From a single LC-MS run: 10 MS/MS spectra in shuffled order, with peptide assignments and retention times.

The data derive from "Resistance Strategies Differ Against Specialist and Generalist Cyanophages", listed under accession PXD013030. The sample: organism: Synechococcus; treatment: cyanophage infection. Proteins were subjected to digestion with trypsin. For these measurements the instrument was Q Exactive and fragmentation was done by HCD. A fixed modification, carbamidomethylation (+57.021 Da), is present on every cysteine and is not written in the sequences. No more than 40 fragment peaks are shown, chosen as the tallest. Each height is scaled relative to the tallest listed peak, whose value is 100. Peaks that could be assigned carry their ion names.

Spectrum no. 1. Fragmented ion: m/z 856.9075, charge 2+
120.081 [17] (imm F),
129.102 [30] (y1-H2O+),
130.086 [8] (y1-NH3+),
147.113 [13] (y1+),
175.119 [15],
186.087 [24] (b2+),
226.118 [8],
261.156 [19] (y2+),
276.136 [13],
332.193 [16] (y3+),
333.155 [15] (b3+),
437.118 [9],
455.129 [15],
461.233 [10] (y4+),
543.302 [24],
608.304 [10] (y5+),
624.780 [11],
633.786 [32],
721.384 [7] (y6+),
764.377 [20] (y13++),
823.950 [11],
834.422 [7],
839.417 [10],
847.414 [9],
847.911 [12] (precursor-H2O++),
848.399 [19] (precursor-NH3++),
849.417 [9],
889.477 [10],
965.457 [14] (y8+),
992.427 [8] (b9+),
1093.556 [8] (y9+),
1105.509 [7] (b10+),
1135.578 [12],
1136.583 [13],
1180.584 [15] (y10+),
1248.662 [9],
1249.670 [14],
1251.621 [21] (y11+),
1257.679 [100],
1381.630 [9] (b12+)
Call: ANFEASKDELFEANK (confidence 99%)
Retention time: 118.4 min

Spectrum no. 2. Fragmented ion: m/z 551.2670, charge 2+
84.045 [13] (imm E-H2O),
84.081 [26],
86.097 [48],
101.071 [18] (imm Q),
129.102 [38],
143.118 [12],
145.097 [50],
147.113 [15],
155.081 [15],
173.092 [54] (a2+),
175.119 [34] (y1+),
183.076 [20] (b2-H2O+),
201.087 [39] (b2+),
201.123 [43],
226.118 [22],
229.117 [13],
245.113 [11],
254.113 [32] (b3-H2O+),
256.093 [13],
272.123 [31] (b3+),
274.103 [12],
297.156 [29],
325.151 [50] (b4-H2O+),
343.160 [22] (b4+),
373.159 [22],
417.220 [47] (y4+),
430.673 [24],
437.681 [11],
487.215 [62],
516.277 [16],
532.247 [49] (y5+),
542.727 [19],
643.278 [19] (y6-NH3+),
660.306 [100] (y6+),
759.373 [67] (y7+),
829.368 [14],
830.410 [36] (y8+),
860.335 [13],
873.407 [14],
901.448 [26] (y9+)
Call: EAAAVQDGANR (confidence 99%)
Retention time: 44.9 min

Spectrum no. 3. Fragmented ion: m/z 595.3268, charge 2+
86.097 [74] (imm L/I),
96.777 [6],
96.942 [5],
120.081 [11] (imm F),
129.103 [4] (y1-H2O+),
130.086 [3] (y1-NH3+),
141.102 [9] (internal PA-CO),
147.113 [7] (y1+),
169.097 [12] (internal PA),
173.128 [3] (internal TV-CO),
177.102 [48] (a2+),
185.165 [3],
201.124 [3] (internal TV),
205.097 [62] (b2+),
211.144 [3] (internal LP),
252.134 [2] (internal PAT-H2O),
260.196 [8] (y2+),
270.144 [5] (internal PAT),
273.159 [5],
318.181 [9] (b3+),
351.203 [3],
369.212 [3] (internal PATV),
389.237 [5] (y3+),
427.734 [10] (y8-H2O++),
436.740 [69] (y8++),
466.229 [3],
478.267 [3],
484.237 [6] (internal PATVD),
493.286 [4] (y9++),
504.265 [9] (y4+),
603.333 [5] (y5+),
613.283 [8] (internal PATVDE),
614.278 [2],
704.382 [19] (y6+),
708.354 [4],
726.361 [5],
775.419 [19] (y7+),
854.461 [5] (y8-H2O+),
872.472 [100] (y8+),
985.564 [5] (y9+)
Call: GFLPATVDELK (confidence 99%)
Retention time: 156.7 min

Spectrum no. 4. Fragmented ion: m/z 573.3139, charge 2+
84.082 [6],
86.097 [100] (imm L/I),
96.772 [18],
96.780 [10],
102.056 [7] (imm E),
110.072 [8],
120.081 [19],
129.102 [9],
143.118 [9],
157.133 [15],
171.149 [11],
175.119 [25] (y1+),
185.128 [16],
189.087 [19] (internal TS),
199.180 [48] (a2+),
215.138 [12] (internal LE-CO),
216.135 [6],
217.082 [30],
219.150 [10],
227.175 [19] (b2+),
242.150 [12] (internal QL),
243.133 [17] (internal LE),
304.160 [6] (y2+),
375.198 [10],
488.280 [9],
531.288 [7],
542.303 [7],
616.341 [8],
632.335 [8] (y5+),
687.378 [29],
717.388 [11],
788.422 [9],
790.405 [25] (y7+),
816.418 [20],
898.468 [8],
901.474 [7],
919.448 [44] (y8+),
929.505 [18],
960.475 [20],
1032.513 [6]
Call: LLEGTSQLER (confidence 99%)
Retention time: 94.9 min

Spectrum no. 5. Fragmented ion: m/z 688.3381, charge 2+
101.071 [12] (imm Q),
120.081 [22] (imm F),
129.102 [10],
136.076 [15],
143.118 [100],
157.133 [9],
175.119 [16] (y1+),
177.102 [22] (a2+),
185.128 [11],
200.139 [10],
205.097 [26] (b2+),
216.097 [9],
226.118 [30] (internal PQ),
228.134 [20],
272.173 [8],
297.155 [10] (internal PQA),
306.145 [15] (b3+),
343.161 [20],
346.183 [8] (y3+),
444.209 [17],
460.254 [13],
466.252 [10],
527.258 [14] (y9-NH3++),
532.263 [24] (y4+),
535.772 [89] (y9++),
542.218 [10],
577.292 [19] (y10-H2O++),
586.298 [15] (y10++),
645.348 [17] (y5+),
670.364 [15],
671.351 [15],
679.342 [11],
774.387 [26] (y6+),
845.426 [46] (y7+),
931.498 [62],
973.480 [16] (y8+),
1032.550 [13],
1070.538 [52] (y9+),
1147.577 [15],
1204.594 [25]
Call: GFTPQAEIWNGR (confidence 90%)
Retention time: 140.9 min

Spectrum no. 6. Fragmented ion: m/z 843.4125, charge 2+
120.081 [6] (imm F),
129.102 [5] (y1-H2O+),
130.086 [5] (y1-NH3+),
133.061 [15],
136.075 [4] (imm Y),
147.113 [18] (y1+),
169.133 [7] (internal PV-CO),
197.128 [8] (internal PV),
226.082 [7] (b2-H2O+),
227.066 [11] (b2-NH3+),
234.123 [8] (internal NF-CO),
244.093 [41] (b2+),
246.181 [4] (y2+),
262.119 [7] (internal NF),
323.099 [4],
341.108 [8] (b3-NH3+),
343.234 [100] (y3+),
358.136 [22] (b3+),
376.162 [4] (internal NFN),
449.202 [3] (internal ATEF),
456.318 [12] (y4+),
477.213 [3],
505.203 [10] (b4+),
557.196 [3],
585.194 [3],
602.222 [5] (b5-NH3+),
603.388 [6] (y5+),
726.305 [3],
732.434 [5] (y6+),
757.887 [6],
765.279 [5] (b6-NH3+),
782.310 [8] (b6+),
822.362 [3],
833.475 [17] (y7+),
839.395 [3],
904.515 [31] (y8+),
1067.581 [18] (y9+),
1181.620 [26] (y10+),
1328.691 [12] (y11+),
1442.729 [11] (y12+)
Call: DQNFNYATEFIPVK (confidence 99%)
Retention time: 183.8 min

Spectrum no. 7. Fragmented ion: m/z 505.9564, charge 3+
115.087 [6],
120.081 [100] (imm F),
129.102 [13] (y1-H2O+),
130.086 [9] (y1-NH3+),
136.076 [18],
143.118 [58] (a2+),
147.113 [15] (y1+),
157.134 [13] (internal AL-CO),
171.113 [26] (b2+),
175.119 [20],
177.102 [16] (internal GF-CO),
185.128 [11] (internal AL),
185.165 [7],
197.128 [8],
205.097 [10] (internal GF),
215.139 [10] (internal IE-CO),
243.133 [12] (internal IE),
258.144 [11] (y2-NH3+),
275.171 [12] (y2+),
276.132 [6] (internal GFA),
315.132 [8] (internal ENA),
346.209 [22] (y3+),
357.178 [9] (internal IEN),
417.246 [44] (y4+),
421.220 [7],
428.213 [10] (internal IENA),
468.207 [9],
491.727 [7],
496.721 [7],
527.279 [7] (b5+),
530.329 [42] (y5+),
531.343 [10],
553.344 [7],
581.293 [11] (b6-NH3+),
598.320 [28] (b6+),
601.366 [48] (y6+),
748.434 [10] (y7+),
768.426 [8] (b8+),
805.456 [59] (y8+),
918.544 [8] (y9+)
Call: AVIENALGFALAAQK (confidence 99%)
Retention time: 194.0 min

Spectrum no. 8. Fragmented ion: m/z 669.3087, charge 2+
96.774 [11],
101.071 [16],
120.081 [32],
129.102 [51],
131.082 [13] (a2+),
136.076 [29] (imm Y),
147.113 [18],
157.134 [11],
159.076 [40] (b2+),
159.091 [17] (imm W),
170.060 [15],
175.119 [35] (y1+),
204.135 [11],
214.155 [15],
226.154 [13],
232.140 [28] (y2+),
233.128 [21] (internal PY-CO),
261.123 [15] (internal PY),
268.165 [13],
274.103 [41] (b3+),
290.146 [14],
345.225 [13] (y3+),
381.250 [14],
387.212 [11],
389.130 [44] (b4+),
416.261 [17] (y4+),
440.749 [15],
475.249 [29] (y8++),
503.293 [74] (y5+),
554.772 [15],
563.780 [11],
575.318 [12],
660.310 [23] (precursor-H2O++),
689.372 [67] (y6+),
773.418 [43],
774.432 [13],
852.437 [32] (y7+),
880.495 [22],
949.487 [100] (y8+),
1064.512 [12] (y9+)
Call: TGDDPYWSAIGR (confidence 99%)
Retention time: 138.4 min

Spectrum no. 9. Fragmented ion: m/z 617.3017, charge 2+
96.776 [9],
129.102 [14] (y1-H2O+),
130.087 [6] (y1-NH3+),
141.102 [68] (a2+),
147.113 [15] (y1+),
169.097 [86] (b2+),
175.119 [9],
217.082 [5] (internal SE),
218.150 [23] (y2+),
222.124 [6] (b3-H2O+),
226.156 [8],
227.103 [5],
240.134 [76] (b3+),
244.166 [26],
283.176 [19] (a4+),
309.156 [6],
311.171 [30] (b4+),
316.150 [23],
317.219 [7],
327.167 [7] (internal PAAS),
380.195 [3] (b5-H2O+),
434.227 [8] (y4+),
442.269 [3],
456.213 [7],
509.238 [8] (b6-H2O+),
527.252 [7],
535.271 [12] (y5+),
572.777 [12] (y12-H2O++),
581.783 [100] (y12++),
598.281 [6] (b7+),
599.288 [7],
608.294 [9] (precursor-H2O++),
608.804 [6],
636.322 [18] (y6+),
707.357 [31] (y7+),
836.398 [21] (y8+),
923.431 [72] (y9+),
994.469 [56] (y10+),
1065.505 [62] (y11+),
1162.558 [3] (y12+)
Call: APAASEATTSEAK (confidence 99%)
Retention time: 45.7 min

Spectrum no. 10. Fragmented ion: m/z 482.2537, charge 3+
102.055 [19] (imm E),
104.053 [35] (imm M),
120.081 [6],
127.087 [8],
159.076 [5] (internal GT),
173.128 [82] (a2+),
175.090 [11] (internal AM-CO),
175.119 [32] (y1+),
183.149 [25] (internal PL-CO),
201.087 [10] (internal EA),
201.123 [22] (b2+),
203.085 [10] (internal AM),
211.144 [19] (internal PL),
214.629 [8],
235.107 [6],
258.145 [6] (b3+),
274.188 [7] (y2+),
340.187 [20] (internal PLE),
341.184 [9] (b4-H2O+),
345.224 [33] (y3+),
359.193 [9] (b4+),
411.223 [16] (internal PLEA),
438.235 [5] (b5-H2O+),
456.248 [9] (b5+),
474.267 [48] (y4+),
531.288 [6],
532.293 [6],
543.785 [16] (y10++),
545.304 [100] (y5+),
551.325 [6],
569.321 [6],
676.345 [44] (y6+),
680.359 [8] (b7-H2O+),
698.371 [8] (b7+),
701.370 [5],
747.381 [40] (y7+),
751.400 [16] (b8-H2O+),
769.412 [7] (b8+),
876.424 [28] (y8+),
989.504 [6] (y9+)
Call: SLGTPLEAMAEAVR (confidence 99%)
Retention time: 187.0 min